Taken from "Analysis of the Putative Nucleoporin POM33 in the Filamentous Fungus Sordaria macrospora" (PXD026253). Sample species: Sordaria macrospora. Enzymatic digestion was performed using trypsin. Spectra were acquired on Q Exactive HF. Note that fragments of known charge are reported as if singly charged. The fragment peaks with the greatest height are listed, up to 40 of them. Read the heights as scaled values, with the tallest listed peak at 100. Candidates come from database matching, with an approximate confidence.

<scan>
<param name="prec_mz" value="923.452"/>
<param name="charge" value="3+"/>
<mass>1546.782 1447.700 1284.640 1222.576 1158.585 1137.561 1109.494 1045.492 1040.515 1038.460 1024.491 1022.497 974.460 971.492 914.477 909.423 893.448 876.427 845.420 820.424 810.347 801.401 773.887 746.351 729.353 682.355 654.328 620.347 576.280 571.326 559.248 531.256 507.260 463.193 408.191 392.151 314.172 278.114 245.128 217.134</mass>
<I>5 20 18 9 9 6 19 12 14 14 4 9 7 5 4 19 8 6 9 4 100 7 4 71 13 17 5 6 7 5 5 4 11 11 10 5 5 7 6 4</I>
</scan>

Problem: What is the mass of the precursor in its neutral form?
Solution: Neutral mass = 3 × (m/z − 1.00728) = 2767.334 Da.

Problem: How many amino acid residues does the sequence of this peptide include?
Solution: 24 amino acid residues.

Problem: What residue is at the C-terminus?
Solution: The residue is lysine (K).

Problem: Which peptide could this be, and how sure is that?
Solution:
1) YNNALGIFFPFYVLAEVPSNM[+15.9949]AM[+15.9949]K	0.99

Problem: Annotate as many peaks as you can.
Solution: internal FP-CO (217.13); internal FP (245.13); b2 (278.11); internal LAE (314.17); b3 (392.15); internal PFY (408.19); b4 (463.19); internal PFYV (507.26); b5-NH3 (559.25); b5 (576.28); internal PFYVL (620.35); b7-NH3 (729.35); y7-CH4SO (746.35); y7 (810.35); y8-CH4SO (845.42); b8-NH3 (876.43); b8 (893.45); y8 (909.42); y9-CH4SO (974.46); b9-H2O (1022.50); y9 (1038.46); b9 (1040.52); y10-CH4SO (1045.49); y10 (1109.49); b10 (1137.56); y11-CH4SO (1158.59); y11 (1222.58); b11 (1284.64); b12 (1447.70); b13 (1546.78)